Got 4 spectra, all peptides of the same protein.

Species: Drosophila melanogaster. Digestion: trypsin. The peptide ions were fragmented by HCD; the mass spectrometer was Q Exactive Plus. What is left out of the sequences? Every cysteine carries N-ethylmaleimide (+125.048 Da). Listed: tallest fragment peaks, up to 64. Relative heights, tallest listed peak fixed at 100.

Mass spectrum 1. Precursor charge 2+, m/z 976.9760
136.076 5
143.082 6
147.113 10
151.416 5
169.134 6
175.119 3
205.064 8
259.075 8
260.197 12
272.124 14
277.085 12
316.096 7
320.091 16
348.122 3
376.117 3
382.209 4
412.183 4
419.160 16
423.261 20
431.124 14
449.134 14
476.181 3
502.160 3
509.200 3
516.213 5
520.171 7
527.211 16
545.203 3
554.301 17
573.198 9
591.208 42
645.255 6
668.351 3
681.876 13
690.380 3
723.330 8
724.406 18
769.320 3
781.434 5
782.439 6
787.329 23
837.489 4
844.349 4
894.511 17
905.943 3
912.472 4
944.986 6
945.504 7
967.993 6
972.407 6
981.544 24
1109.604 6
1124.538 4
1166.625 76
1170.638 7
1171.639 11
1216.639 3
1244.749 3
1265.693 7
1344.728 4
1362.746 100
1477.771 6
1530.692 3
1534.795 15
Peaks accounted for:
* 147.113 = y1
* 260.197 = y2
* 423.261 = y3
* 554.301 = y4
* 724.406 = y6
* 837.489 = y7
* 894.511 = y8
* 981.544 = y9
* 1109.604 = y10
* 1166.625 = y11
* 1265.693 = y12
* 1362.746 = y13
* 681.876 = y13 2+
* 1477.771 = y14
* 1534.795 = y15
* 905.943 = y17 2+
* 143.082 = b2
* 272.124 = b3
* 419.160 = b4
* 476.181 = b5
* 591.208 = b6
* 787.329 = b8
* 844.349 = b9
* 972.407 = b10
* 1530.692 = b16
* 1344.728 = y13-H2O
* 412.183 = b5-CH4SO
* 527.211 = b6-CH4SO
* 573.198 = b6-H2O
* 723.330 = b8-CH4SO
* 769.320 = b8-H2O
* 205.064 = internal M(ox)G
* 259.075 = internal EM(ox)-H2O
* 277.085 = internal EM(ox)
* 320.091 = internal M(ox)GD
* 348.122 = internal AEM(ox)
* 382.209 = internal PVGQ
* 449.134 = internal EM(ox)GD
* 136.076 = imm Y
Leading candidate: AAEM(ox)GDPVGQSGLGLMYLK
Posterior probability: 99%

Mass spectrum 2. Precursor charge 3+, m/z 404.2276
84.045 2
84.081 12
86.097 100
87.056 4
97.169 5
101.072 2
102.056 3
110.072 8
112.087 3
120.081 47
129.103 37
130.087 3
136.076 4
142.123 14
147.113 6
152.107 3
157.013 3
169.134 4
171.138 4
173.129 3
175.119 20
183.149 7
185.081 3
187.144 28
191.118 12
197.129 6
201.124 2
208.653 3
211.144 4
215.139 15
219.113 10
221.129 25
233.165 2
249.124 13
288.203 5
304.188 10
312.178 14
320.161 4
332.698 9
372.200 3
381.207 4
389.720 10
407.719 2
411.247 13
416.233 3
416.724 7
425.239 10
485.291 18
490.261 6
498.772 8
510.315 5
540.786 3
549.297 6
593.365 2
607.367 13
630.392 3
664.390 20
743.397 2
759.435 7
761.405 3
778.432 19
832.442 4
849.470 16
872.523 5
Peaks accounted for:
* 175.119 = y1
* 312.178 = y2
* 411.247 = y3
* 510.315 = y4
* 607.367 = y5
* 304.188 = y5 2+
* 664.390 = y6
* 332.698 = y6 2+
* 778.432 = y7
* 389.720 = y7 2+
* 849.470 = y8
* 425.239 = y8 2+
* 498.772 = y9 2+
* 549.297 = y10 2+
* 215.139 = b2
* 761.405 = y7-NH3
* 381.207 = y7-NH3 2+
* 832.442 = y8-NH3
* 416.724 = y8-NH3 2+
* 490.261 = y9-NH3 2+
* 540.786 = y10-NH3 2+
* 197.129 = b2-H2O
* 187.144 = a2
* 191.118 = internal FA-CO
* 219.113 = internal FA
* 221.129 = internal TF-CO
* 249.124 = internal TF
* 320.161 = internal TFA
* 86.097 = imm L/I
* 87.056 = imm N
* 110.072 = imm H
* 112.087 = imm R-NH3
* 120.081 = imm F
Leading candidate: ITFANGPVVHR
Posterior probability: 99%

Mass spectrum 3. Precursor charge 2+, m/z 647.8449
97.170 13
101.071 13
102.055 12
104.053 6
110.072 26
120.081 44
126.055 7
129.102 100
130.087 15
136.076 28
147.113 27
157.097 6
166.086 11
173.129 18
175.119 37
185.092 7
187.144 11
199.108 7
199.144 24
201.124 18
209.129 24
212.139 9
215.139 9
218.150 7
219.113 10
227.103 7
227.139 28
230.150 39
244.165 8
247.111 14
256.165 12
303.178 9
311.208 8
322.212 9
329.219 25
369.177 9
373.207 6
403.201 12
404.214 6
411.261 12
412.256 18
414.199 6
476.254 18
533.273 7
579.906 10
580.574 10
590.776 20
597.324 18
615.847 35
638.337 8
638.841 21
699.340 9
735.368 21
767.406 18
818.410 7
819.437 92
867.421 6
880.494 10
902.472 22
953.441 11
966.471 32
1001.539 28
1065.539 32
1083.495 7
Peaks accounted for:
* 175.119 = y1
* 819.437 = y7
* 966.471 = y8
* 1065.539 = y9
* 533.273 = y9 2+
* 597.324 = y10 2+
* 230.150 = b2
* 329.219 = b3
* 476.254 = b4
* 902.472 = y8-CH4SO
* 1001.539 = y9-CH4SO
* 212.139 = b2-H2O
* 311.208 = b3-H2O
* 412.256 = b4-CH4SO
* 615.847 = p-CH4SO 2+
* 638.841 = p-H2O 2+
* 102.055 = imm E
* 104.053 = imm M
* 120.081 = imm F
Leading candidate: TKVM(ox)PASLFER
Posterior probability: 99%

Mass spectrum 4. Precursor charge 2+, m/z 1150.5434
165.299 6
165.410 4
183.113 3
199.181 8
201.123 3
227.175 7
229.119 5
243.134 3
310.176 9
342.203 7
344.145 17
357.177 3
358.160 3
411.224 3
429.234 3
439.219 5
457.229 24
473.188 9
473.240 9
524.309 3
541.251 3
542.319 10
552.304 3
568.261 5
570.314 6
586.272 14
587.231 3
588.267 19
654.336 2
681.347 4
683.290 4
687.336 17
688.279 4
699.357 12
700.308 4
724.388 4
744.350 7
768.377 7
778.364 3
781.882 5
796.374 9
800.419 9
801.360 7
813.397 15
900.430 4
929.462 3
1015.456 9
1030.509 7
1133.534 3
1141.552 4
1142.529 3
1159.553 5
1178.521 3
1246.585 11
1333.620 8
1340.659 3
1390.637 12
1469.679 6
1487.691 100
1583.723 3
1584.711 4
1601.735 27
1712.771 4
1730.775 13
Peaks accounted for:
* 310.176 = y2
* 473.240 = y3
* 588.267 = y4
* 687.336 = y5
* 800.419 = y6
* 929.462 = y7
* 1030.509 = y8
* 1159.553 = y9
* 1246.585 = y10
* 1333.620 = y11
* 1390.637 = y12
* 1487.691 = y13
* 744.350 = y13 2+
* 1601.735 = y14
* 1730.775 = y15
* 227.175 = b2
* 342.203 = b3
* 457.229 = b4
* 570.314 = b5
* 699.357 = b6
* 813.397 = b7
* 1142.529 = y9-NH3
* 1469.679 = y13-H2O
* 1583.723 = y14-H2O
* 1584.711 = y14-NH3
* 1712.771 = y15-H2O
* 439.219 = b4-H2O
* 552.304 = b5-H2O
* 681.347 = b6-H2O
* 796.374 = b7-NH3
* 199.181 = a2
* 429.234 = a4
* 542.319 = a5
* 201.123 = internal LD-CO
* 229.119 = internal LD
* 243.134 = internal LE
* 344.145 = internal LDD
* 357.177 = internal LEN
* 358.160 = internal DLE
* 473.188 = internal DDLE
Leading candidate: LLDDLENPGSSETEIVDYYK
Posterior probability: 99%

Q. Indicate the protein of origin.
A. HMG-coA reductase degradation 3, isoform A (Hrd3, Q9V415).

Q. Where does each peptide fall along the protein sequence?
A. TKVMPASLFER (100-110), ITFANGPVVHR (293-303), LLDDLENPGSSETEIVDYYK (306-325), AAEMGDPVGQSGLGLMYLK (401-419).

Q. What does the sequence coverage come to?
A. 61 of 819 residues covered (7%).